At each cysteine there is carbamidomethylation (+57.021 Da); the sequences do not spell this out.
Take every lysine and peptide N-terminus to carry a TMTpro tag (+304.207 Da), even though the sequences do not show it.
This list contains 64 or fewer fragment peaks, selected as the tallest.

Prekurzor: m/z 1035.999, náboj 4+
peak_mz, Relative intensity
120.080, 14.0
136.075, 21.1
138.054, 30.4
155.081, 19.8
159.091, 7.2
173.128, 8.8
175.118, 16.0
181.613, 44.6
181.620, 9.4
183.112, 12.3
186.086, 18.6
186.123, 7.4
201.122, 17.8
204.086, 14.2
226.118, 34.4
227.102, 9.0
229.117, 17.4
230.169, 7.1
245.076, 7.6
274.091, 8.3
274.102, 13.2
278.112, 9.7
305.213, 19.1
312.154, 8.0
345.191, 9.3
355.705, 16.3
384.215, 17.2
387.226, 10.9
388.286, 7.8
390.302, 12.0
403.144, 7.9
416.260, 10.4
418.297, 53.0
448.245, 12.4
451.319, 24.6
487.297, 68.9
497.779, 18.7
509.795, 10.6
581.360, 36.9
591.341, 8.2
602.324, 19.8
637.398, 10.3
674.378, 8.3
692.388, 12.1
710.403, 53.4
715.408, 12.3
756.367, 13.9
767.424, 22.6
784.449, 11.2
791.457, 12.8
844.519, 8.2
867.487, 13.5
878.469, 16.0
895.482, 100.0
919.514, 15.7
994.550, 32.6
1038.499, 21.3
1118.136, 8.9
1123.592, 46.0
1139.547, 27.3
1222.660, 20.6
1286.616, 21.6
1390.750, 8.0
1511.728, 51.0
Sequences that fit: {"IYEGQVEVTGDEYNVESIDGQPGAFTCYLDAGLAR": "very strong, 99%"}
Modified residues: only the fixed ones; Calculated monoisotopic mass: 4139.9595 Da; Bond coverage: 18 of 34; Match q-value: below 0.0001; Source protein: Large ribosomal subunit protein uL18 (RPL5, P46777); Location: 118-152; Organism: Homo sapiens; Neutral mass: 4139.967 Da; Residues the ladder does not order: T9-Q21, P22-A24, G32-A34
Annotated peaks:
| m/z | ion |
|---|---|
| 895.482 | b5 |
| 487.297 | y5 |
| 710.403 | b3 |
| 418.297 | b1 |
| 1511.728 | y14 |
| 1123.592 | b7 |
| 581.360 | b2 |
| 226.118 | int QP |
| 994.550 | b6 |
| 1139.547 | y10 |
| 767.424 | b4 |
| 1286.616 | y11 |
| 1038.499 | y9 |
| 136.075 | imm. Y |
| 1222.660 | b8 |
| 155.081 | int PG |
| 602.324 | y6 |
| 305.213 | intact tag |
| 186.086 | int GQ |
| 201.122 | int VT |
| 229.117 | int VE |
| 878.469 | y8 |
| 175.118 | y1 |
| 120.080 | imm. F |
| 756.367 | y14++ |
| 867.487 | a5 |
| 274.102 | int TGD |
| 183.112 | int VT-H2O |
| 715.408 | y7 |
| 692.388 | b3-H2O |
| 390.302 | a1 |
| 416.260 | y4 |
| 278.112 | int YN |
| 173.128 | int VT-CO |
| 403.144 | int TGDE |
| 245.076 | int DE |

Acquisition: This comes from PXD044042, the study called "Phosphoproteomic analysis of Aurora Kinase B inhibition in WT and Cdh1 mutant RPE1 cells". Material from Homo sapiens was analysed. Conditions of this sample: strain: RPE1; material: cells; tmt mix: wild type and Cdh1 mutant, barasertib and untreated. The digesting enzyme was trypsin. Instrument and fragmentation method: Orbitrap Eclipse, HCD.